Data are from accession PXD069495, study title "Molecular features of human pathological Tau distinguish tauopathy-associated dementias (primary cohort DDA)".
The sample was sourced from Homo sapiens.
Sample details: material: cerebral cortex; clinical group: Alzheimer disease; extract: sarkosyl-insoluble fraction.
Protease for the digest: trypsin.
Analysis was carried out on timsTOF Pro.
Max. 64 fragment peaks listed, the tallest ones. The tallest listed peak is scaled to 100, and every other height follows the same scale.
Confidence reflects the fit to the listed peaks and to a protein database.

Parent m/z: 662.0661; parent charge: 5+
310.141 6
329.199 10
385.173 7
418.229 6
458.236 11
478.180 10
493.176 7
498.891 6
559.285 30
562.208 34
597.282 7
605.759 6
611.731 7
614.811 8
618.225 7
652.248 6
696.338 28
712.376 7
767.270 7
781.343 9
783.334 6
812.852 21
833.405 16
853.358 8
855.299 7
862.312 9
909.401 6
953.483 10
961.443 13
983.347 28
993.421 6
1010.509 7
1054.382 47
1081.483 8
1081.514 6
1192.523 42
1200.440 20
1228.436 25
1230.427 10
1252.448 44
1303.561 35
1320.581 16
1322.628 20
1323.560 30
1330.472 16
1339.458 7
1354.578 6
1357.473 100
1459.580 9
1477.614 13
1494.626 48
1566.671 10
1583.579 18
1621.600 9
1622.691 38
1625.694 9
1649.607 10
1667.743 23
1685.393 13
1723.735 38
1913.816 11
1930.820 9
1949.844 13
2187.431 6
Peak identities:
329.199 → y3 +GPR
458.236 → y4 +E
559.285 → y5 +T
696.338 → y6 +H
833.405 → y7 +H
961.443 → y8 +Q
1192.523 → y10 +GC[+71.0371]
1320.581 → y11 +Q
1494.626 → y12 +C[+71.0371]
498.891 → y12+++
783.334 → y13++ +A
1622.691 → y14 +G
1723.735 → y15 +T
1949.844 → y17 +PE
767.270 → b6
983.347 → b8 +SE
1054.382 → b9 +A
1228.436 → b10 +C[+71.0371]
1357.473 → b11 +E
1583.579 → b13 +PE
562.208 → b14+++ +T
1303.561 → y11-NH3
1477.614 → y12-NH3
853.358 → y15-H2O++
1339.458 → b11-H2O
862.312 → b15-H2O++
1200.440 → a10
385.173 → PETG internal
Top candidate: C[+71.0371]SC[+71.0371]HGHSEAC[+71.0371]EPETGAC[+71.0371]QGC[+71.0371]QHHTEGPR - 99%
Molecular formula: C128H196N46O48S5 | Theoretical neutral mass: 3305.2914 Da | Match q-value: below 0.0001 | Residues the ladder does not order: C1-H6, S7-E8, P12-E13, G19-C20, G26-R28